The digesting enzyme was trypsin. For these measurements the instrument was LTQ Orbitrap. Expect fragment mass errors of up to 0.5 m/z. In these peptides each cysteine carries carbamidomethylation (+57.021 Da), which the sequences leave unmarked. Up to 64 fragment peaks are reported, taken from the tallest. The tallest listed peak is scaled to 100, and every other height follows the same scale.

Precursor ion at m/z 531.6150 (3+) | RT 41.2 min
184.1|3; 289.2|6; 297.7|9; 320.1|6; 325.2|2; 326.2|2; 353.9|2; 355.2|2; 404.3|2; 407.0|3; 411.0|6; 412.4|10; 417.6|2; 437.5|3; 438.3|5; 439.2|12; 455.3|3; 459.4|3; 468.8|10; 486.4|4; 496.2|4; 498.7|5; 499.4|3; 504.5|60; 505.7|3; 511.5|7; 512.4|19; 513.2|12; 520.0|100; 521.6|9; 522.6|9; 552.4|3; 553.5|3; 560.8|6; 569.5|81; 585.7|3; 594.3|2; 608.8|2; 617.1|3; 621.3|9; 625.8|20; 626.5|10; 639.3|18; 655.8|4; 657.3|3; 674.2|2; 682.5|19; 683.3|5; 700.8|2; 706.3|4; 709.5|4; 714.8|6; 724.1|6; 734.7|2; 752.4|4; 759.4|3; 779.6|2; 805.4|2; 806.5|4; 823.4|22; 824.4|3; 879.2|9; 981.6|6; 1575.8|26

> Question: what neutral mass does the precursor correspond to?
Multiplying (m/z − 1.00728) by 3 gives a neutral mass of 1591.823 Da.

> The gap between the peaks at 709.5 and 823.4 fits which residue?
Delta = 113.9; match: asparagine (N) (residue mass 114.0).

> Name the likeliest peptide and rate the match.
#1 QTLINSINDM(+15.99)KATK	0.99

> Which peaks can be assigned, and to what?
297.7 → y5++
325.2 → b3-H2O
355.2 → y6++
412.4 → y7++
438.3 → b4-H2O
439.2 → b4-NH3
468.8 → y8++
512.4 → y9++
552.4 → b5-H2O
569.5 → y10++
594.3 → y5
625.8 → y11++
639.3 → b6-H2O
657.3 → b6
682.5 → y12++
709.5 → y6
714.8 → b13-H2O++
752.4 → b7-H2O
805.4 → y7-H2O
823.4 → y7
824.4 → y7 isotope
981.6 → b9-H2O